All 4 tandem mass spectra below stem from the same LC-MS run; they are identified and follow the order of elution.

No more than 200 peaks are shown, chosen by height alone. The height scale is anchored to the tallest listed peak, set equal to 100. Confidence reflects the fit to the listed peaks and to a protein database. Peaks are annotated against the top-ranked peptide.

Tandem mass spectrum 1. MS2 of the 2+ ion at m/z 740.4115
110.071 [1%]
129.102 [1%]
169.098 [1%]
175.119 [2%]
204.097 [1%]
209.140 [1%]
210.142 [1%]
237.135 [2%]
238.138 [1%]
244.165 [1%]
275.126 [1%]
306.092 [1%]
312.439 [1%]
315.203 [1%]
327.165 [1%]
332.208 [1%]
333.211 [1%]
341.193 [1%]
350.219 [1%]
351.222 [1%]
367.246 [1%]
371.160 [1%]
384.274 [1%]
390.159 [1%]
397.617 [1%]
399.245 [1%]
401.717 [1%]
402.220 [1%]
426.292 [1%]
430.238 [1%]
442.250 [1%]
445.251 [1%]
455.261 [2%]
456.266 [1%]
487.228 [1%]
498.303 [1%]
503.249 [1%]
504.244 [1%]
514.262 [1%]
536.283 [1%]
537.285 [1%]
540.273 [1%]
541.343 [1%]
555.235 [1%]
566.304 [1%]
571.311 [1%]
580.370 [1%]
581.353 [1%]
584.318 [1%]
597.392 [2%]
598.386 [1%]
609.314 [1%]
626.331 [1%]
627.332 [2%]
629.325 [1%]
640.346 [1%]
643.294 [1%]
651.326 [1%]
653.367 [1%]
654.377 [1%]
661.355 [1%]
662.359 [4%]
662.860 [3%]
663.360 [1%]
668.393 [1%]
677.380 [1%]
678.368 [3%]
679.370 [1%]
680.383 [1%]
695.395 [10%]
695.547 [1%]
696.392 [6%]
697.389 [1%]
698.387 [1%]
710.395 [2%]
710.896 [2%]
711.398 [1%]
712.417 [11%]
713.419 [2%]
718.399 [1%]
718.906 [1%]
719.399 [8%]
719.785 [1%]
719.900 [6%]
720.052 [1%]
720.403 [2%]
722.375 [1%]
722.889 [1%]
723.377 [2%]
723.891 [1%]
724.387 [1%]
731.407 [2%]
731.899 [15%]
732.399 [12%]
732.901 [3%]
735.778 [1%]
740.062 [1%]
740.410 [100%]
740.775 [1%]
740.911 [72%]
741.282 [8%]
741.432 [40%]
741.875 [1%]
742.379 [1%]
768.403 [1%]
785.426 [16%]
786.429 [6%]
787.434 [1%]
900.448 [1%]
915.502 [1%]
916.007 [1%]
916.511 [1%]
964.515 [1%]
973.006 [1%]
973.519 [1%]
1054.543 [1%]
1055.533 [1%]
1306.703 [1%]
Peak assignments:
175.12  y_1
445.25  y_4
785.43  y_8
900.45  y_9
1054.54  y_11
662.36  y_13(2+)
426.29  b_3
580.37  b_5
695.40  b_6
964.52  b_9
653.37  b_13(2+)
768.40  y_8-NH3
1306.70  y_13-NH3
677.38  b_6-H2O
678.37  b_6-NH3
609.31  b_12-NH3(2+)
731.41  precursor-H2O(2+)
731.90  precursor-NH3(2+)
740.41  precursor(2+)
169.10  int. PA
367.25  int. LRP
540.27  int. PATAAQ
662.86  y_13(2+) isotope
663.36  y_13(2+) 2nd isotope
679.37  b_6-NH3 isotope
696.39  b_6 isotope
732.40  precursor-NH3(2+) isotope
732.90  precursor-NH3(2+) 2nd isotope
740.91  precursor(2+) isotope
786.43  y_8 isotope
787.43  y_8 2nd isotope
Hits:
* RLRPGDPATAAQAR, confident, 99%
Formula: C61H106N24O19
Explained intensity: 67%
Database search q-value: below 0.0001

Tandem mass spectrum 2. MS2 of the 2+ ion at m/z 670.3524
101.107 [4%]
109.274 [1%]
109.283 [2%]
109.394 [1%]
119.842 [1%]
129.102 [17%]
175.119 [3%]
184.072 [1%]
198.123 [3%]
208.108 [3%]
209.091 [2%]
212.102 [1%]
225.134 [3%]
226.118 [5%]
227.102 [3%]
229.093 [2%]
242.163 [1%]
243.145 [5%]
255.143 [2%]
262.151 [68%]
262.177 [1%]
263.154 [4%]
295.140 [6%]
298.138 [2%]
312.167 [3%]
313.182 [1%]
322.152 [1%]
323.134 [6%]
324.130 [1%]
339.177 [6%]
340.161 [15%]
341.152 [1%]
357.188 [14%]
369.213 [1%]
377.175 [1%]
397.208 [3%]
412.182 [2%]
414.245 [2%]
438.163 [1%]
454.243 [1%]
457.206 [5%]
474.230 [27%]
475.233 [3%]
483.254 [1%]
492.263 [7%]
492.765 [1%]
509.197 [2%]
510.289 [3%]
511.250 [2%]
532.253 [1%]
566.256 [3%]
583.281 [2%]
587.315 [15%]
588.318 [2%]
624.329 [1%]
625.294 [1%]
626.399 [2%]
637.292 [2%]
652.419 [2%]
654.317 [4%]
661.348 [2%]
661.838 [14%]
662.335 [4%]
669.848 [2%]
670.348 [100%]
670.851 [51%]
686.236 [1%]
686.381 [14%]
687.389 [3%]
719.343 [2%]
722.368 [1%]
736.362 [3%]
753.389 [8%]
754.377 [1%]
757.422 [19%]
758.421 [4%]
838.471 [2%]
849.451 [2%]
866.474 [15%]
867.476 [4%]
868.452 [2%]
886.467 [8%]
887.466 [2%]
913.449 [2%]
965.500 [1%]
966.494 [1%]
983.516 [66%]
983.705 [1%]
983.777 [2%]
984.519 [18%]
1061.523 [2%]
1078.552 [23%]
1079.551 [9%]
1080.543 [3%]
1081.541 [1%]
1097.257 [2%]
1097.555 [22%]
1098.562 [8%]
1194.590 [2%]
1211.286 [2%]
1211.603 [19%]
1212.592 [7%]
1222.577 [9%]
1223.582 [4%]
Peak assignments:
175.12  y_1
262.15  y_2
377.18  y_3
474.23  y_4
587.32  y_5
686.38  y_6
757.42  y_7
886.47  y_8
983.52  y_9
492.26  y_9(2+)
1097.56  y_10
1211.60  y_11
243.15  b_2
357.19  b_3
454.24  b_4
583.28  b_5
654.32  b_6
753.39  b_7
866.47  b_8
1078.55  b_10
457.21  y_4-NH3
868.45  y_8-H2O
965.50  y_9-H2O
483.25  y_9-H2O(2+)
225.13  b_2-H2O
226.12  b_2-NH3
339.18  b_3-H2O
340.16  b_3-NH3
566.26  b_5-NH3
637.29  b_6-NH3
736.36  b_7-NH3
849.45  b_8-NH3
1061.52  b_10-NH3
101.11  a_1
661.35  precursor-H2O(2+)
661.84  precursor-NH3(2+)
670.35  precursor(2+)
209.09  int. PE-H2O
212.10  int. NP
227.10  int. PE
229.09  int. NN
298.14  int. PEA
397.21  int. PEAV
412.18  int. NPEA
510.29  int. PEAVI
263.15  y_2 isotope
475.23  y_4 isotope
492.77  y_9(2+) isotope
588.32  y_5 isotope
662.34  precursor-NH3(2+) isotope
670.85  precursor(2+) isotope
687.39  y_6 isotope
758.42  y_7 isotope
867.48  b_8 isotope
887.47  y_8 isotope
984.52  y_9 isotope
1079.55  b_10 isotope
1098.56  y_10 isotope
Hits:
* KNNPEAVIPDSR, confident, 99%
Formula: C56H94N18O20
Explained intensity: 85%
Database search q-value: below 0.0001

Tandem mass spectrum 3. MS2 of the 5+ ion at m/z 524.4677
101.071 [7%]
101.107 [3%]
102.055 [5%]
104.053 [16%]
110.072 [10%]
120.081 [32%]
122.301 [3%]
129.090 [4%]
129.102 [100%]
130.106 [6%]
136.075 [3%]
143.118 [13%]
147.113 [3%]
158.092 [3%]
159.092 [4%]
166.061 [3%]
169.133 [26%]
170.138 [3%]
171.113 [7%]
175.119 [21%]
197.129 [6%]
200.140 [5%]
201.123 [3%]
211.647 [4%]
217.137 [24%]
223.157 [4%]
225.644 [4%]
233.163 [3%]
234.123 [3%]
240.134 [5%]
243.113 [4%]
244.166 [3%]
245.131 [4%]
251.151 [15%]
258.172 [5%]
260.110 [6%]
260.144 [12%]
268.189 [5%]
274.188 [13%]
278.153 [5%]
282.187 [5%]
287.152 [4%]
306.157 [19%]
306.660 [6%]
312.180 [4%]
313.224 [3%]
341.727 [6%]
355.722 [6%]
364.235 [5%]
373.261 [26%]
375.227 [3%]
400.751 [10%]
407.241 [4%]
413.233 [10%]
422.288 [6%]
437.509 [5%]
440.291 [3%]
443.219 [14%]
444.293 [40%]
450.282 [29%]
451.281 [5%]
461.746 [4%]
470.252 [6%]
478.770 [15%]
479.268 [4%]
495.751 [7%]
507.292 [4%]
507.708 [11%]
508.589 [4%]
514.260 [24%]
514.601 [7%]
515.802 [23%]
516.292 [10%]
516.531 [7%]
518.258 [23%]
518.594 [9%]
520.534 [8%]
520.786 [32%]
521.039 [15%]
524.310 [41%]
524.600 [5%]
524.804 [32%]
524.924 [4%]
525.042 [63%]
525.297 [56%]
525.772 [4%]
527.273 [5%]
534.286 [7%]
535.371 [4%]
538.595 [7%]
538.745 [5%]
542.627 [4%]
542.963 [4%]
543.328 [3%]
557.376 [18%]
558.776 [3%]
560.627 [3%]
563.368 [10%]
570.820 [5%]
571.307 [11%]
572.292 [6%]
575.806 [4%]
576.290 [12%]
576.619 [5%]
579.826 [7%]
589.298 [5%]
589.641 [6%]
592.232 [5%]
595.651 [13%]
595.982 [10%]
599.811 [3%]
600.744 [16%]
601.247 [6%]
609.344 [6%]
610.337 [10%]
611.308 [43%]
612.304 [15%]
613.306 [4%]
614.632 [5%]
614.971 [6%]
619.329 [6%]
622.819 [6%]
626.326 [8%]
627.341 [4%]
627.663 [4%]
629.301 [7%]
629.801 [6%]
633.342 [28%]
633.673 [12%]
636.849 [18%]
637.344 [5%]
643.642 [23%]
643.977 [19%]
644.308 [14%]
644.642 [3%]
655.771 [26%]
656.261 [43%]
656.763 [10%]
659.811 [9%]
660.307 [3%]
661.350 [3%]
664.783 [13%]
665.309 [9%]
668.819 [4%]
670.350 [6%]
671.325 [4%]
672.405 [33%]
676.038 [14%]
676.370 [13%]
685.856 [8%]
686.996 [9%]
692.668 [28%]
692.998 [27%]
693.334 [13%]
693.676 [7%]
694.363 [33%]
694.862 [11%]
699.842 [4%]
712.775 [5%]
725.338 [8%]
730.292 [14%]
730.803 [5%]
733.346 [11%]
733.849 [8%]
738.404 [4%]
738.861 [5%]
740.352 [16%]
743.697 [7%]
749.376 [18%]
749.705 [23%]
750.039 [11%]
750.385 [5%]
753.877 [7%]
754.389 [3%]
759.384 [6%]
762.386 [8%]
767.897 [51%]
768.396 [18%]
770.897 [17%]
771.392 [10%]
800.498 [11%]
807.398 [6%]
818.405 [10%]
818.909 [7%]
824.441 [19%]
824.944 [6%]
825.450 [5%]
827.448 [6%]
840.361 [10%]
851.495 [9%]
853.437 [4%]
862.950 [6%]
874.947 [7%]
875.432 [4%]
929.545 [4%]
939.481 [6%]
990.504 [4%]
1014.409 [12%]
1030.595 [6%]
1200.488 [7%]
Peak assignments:
175.12  y_1
312.18  y_2
443.22  y_3
514.26  y_4
611.31  y_5
306.16  y_5(2+)
740.35  y_6
853.44  y_7
990.50  y_8
495.75  y_8(2+)
738.86  y_12(2+)
807.40  y_13(2+)
538.60  y_13(3+)
576.29  y_14(3+)
614.63  y_15(3+)
643.64  y_16(3+)
692.67  y_17(3+)
749.38  y_19(3+)
260.14  b_2
543.33  b_5
589.30  b_15(3+)
158.09  y_1-NH3
243.11  b_2-NH3
875.43  b_8-NH3
101.11  immonium K
102.06  immonium E
104.05  immonium M
110.07  immonium H
120.08  immonium F
306.66  y_5(2+) isotope
614.97  y_15(3+) isotope
643.98  y_16(3+) isotope
644.31  y_16(3+) 2nd isotope
644.64  y_16(3+) 3rd isotope
693.00  y_17(3+) isotope
693.33  y_17(3+) 2nd isotope
749.71  y_19(3+) isotope
750.04  y_19(3+) 2nd isotope
Hits:
* MKIGIFSDLHNRTDHLEPAMHR, confident, 99%
Formula: C113H180N36O32S2
Explained intensity: 22%
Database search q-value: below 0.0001
Further peaks fit a co-eluting peptide: AKLHIFDNQTEKDLAVVR, 4+, precursor 525.04. Ions: b_2 200.14, y_2 274.19, b_3 313.22, y_4 444.29, b_4 450.28, y_5 557.38, b_5 563.37, y_6 672.41, y_7 800.50, y_8 929.55, y_9 1030.60

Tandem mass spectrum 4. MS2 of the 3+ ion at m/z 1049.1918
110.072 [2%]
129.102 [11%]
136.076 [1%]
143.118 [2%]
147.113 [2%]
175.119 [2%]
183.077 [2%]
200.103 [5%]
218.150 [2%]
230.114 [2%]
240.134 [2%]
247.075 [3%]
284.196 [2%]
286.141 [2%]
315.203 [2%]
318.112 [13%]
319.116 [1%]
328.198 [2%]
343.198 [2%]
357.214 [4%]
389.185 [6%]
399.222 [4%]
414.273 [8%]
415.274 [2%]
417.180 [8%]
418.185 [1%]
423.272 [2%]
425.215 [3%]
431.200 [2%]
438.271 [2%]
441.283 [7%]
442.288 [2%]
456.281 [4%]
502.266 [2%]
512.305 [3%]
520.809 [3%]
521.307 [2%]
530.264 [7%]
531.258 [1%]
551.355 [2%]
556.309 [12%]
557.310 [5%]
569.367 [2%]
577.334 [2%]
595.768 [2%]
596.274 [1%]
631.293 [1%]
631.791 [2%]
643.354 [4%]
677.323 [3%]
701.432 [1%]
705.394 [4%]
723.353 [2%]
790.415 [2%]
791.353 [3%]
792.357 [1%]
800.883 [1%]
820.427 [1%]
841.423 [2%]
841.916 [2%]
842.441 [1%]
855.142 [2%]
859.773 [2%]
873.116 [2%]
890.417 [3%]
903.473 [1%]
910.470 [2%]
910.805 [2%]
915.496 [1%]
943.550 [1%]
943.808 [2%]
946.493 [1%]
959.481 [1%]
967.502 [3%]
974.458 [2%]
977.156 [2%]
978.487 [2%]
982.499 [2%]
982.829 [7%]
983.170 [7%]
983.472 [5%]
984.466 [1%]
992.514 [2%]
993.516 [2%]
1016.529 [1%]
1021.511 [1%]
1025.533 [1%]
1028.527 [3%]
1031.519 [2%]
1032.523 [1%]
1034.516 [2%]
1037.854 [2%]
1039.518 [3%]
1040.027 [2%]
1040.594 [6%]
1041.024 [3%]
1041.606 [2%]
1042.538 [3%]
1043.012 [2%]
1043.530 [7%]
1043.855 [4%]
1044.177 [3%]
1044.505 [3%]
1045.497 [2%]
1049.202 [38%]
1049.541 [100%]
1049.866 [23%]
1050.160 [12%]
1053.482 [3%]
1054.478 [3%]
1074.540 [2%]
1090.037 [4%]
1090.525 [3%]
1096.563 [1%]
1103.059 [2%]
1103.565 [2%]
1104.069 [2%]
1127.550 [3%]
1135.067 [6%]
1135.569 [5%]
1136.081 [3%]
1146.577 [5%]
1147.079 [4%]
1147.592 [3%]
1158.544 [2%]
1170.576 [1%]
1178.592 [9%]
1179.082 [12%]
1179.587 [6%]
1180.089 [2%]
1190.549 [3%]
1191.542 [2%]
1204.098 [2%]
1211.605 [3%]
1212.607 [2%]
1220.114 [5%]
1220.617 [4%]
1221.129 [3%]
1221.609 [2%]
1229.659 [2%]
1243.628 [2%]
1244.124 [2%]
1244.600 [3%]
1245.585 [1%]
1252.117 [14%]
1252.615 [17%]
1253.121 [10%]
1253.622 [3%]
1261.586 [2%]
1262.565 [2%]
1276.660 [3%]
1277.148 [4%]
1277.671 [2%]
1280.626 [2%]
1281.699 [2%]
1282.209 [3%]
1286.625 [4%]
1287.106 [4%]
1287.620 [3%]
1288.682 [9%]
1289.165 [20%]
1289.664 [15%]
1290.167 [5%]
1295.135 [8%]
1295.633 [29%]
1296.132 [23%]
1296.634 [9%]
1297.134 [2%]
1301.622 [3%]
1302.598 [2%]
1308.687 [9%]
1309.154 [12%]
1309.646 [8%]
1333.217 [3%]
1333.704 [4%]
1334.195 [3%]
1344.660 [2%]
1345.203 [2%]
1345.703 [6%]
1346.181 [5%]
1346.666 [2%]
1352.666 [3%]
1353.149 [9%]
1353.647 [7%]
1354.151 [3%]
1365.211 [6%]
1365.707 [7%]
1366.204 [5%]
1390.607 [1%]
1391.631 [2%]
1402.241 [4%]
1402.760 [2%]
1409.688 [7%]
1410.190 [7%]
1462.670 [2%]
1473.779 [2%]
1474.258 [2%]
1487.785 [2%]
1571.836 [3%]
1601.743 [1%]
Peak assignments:
147.11  y_1
218.15  y_2
414.27  y_4
577.33  y_5
705.39  y_6
820.43  y_7
983.47  y_8
1096.56  y_9
1211.61  y_10
800.88  y_14(2+)
978.49  y_17(2+)
1042.54  y_19(2+)
1135.07  y_21(2+)
1178.59  y_22(2+)
1252.12  y_23(2+)
1365.21  y_25(2+)
247.08  b_2
318.11  b_3
417.18  b_4
530.26  b_5
643.35  b_6
790.42  b_7
129.10  y_1-H2O
841.42  y_15-H2O(2+)
841.92  y_15-NH3(2+)
946.49  y_17-CH4SO(2+)
1146.58  y_22-CH4SO(2+)
1220.11  y_23-CH4SO(2+)
1301.62  b_13-NH3
959.48  b_19-NH3(2+)
389.19  a_4
502.27  a_5
1043.53  precursor-NH3(3+)
284.20  int. AVL
286.14  int. DAV
328.20  int. AQK
357.21  int. KDL
399.22  int. DAVL
136.08  immonium Y
319.12  b_3 isotope
415.27  y_4 isotope
418.19  b_4 isotope
1135.57  y_21(2+) isotope
1147.08  y_22-CH4SO(2+) isotope
1212.61  y_10 isotope
1220.62  y_23-CH4SO(2+) isotope
1221.13  y_23-CH4SO(2+) 2nd isotope
1252.62  y_23(2+) isotope
1253.12  y_23(2+) 2nd isotope
1253.62  y_23(2+) 3rd isotope
1365.71  y_25(2+) isotope
1366.20  y_25(2+) 2nd isotope
Hits:
* MDAVLLFSGQGAQKVGM(ox)GKDLYDQYPVAK, confident, 99%
Formula: C140H221N35O43S2
Explained intensity: 25%
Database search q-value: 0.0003

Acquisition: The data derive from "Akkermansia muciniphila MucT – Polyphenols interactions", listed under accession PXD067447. Taxon: Akkermansia muciniphila ATCC BAA-835. Sample details: strain: MucT (ATCC BAA-835); material: cells; medium: basal medium; treatment: vehicle control; time: 12 h. Proteins were cut into peptides with trypsin. Peptides were fragmented with HCD and the spectra were recorded on Orbitrap Exploris 480.